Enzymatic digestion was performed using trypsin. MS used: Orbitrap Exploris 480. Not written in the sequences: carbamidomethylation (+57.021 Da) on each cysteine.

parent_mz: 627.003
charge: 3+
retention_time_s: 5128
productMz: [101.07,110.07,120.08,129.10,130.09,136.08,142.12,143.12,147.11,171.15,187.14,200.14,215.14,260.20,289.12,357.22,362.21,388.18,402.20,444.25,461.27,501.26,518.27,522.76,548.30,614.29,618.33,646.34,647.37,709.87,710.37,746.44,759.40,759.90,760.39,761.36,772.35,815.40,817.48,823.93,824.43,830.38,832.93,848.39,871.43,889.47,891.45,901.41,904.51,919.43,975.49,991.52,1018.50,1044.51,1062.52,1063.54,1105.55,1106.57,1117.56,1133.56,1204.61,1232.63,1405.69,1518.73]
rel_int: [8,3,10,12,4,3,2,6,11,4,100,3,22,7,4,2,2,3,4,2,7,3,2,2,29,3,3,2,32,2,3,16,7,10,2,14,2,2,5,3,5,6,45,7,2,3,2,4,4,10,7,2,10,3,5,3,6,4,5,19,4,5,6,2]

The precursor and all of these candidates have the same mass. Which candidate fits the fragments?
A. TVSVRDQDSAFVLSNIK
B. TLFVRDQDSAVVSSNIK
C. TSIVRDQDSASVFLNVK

TLFVRDQDSAVVSSNIK, listed as B. Count of matched b and y ions: 5 for A, 18 for B and 3 for C.

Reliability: 99%
Fragment ions: 147.11: y1 | 260.20: y2 | 548.30: y5 | 647.37: y6 | 746.44: y7 | 817.48: y8 | 904.51: y9 | 759.40: y14++ | 832.93: y15++ | 889.47: y16++ | 215.14: b2 | 362.21: b3 | 461.27: b4 | 975.49: b8 | 1062.52: b9 | 1133.56: b10 | 1232.63: b11 | 709.87: b13++ | 129.10: y1-H2O | 130.09: y1-NH3 | 357.22: y3-NH3 | 501.26: y10-H2O++ | 823.93: y15-H2O++ | 1044.51: b9-H2O | 522.76: b9-H2O++ | 187.14: a2 | 289.12: internal SSN | 388.18: internal VSSN | 402.20: internal SSNI | 518.27: internal FVRD | 101.07: imm Q | 120.08: imm F | 710.37: b13++ M+1 | 759.90: y14++ M+1 | 824.43: y15-H2O++ M+1